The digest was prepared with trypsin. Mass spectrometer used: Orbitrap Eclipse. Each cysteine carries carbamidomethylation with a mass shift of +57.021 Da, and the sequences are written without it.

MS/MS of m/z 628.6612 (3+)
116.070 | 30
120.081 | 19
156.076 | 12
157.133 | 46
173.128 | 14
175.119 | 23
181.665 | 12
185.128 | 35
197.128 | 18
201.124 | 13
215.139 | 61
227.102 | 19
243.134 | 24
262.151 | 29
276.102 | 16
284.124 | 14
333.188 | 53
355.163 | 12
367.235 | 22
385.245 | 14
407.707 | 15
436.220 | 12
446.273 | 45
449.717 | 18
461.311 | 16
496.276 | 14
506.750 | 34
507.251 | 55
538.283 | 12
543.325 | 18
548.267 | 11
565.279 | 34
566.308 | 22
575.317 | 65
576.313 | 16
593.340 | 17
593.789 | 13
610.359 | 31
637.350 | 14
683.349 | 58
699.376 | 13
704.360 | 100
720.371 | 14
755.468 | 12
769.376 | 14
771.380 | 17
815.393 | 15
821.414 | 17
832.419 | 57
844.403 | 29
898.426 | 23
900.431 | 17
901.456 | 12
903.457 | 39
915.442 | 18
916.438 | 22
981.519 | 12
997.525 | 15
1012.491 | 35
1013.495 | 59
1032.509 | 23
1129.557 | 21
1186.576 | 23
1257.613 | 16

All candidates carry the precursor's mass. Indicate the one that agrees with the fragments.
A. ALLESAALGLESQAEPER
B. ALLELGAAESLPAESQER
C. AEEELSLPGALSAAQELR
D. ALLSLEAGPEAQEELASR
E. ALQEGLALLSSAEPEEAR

ALLSLEAGPEAQEELASR, choice D.

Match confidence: almost certain, 99%
Assigned peaks: a2 at 157.133, int. LS-28 at 173.128, y1 at 175.119, b2 at 185.128, int. LS at 201.124, int. LE-28 at 215.139, int. PE at 227.102, int. LE at 243.134, y2 at 262.151, int. GPE at 284.124, y3 at 333.188, int. EAGP at 355.163, b4-18 at 367.235, b4 at 385.245, y7-18^2 at 407.707, y4 at 446.273, y10^2 at 565.279, y5 at 575.317, y11^2 at 593.789, y6 at 704.360, y7-17 at 815.393, y7 at 832.419, y8 at 903.457, b10 at 981.519, y9 at 1032.509, y10 at 1129.557, y11 at 1186.576, y12 at 1257.613